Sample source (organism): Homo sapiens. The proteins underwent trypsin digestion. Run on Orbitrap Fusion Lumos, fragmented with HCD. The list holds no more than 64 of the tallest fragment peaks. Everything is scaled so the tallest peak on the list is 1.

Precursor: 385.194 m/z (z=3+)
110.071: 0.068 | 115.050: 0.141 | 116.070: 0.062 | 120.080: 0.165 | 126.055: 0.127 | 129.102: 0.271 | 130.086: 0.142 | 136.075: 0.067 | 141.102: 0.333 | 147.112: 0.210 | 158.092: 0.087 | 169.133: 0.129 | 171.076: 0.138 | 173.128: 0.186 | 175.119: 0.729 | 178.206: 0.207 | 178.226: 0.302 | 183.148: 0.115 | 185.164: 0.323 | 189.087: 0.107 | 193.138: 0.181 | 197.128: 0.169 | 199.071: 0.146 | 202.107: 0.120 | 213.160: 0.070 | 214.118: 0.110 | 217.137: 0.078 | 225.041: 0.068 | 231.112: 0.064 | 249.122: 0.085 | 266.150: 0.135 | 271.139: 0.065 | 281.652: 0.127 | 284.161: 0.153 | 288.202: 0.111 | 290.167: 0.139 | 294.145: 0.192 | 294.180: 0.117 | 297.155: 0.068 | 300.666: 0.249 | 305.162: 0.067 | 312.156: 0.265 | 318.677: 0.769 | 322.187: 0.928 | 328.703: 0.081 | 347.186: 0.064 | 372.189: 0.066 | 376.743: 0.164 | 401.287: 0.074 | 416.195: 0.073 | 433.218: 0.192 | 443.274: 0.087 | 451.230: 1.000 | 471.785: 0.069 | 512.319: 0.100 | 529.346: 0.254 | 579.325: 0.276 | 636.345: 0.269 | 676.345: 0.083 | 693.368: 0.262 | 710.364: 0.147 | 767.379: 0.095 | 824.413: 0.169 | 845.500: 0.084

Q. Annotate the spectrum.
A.
ion	m/z
y_3	451.230
y_2	322.187
y_1	175.119
b_3-H2O	312.156
y_4	693.368
y_3-H2O	433.218
y_5	824.413
imm F	120.080
b_2-H2O	199.071
a_2	189.087
y_1-NH3	158.092
y_4-NH3	676.345
y_2-NH3	305.162
y_4++	347.186

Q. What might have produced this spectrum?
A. ESIMK(+114.04)EFR, probability 0.99

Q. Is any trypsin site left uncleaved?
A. Zero missed sites.

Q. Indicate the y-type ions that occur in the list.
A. y1, y2, y3, y4 and y5.

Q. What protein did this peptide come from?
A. Eukaryotic initiation factor 4A-III (EIF4A3, P38919), residues 317 to 324.

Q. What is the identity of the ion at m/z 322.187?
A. For m/z 322.187, the assignment is y_2: the last 2 residues (FR), charge 1+.